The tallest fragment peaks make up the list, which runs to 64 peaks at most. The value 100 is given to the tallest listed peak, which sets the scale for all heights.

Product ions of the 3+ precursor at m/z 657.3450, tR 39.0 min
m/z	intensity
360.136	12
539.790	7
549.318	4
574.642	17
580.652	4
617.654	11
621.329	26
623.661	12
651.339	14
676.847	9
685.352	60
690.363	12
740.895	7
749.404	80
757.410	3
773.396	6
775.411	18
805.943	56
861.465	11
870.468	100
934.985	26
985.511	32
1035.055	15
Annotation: {"549.318": "y(4)", "775.411": "y(6)", "539.790": "y(8)²⁺", "621.329": "y(9)²⁺", "685.352": "y(10)²⁺", "749.404": "y(11)²⁺", "805.943": "y(12)²⁺", "870.468": "y(13)²⁺", "934.985": "y(14)²⁺", "623.661": "y(14)³⁺", "360.136": "b(3)", "757.410": "y(6)-H2O", "676.847": "y(10)-NH3²⁺", "740.895": "y(11)-NH3²⁺", "861.465": "y(13)-H2O²⁺", "651.339": "p-H2O³⁺", "985.511": "p²⁺"}
Sequences that fit: {"TEELKQYFRPEFLNR": "almost certain"}
Molecular formula: C90H136N24O26 | Theoretical neutral mass: 1969.0058 Da | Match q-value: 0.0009 | Neutral mass: 1969.013 Da | Specificity: one end was not made by the enzyme

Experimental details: Material from Arabidopsis thaliana was analysed. Digestion of the proteins employed trypsin. Acquired on Q Exactive.